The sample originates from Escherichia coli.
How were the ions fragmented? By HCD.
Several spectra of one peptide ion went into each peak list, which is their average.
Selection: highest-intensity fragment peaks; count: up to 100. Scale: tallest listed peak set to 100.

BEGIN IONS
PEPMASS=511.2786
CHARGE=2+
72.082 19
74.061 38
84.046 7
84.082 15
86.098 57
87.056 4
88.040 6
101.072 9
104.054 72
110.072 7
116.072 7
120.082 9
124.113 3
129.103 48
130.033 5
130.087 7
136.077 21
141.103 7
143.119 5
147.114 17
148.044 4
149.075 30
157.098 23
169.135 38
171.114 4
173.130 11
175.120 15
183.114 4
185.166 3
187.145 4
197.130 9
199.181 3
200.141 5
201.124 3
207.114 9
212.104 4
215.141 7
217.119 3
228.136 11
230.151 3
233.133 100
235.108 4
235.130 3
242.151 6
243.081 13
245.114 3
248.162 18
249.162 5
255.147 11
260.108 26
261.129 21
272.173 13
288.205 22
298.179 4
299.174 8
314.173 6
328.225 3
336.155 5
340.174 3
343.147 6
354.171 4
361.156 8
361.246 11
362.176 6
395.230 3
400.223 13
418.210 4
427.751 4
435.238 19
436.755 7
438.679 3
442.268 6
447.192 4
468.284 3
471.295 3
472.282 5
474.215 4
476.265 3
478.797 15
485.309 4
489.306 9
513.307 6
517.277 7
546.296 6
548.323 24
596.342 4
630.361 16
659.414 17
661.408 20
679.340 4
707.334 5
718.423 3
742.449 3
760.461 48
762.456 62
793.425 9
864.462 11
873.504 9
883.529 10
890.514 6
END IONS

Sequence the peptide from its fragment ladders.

The precursor at m/z 511.2786, charge 2+, has a neutral mass of 1020.543 Da.

y series, read from the C-terminus, beginning at water plus a proton (19.018):
y1 175.120: +156.102 = R
y2 272.173: +97.053 = P
y3 435.238: +163.065 = Y
y4 548.323: +113.085 = L/I
y5 661.408: +113.085 = L/I
y6 762.456: +101.048 = T
y7 890.514: +128.058 = Q
Gap between the last y ion and the whole peptide (MH+): 131.04 = M

b ladder as read from the N-terminus, with a proton (1.007) as the base:
b2 260.108: +259.101 = a mass that would fit C + R, or M + Q
b3 361.156: +101.048 = T

With a calculated mass of 1020.543 Da, MQTLIYPR is the matched peptide. Caveat: nothing in these steps tells L from I.

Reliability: secure
Fragment ions:
imm. T	74.06
imm. Q-NH3	84.05
imm. L/I	86.10
imm. Q	101.07
imm. M	104.05
imm. Y	136.08
y1	175.12
b2-NH3	243.08
y2-NH3	255.15
b2	260.11
y2	272.17
int. TLI	328.23
b3-H2O	343.15
b3	361.16
y3-NH3	418.21
y3	435.24
y7-H2O 2+	436.76
y4	548.32
y5	661.41
y6	762.46
y7	890.51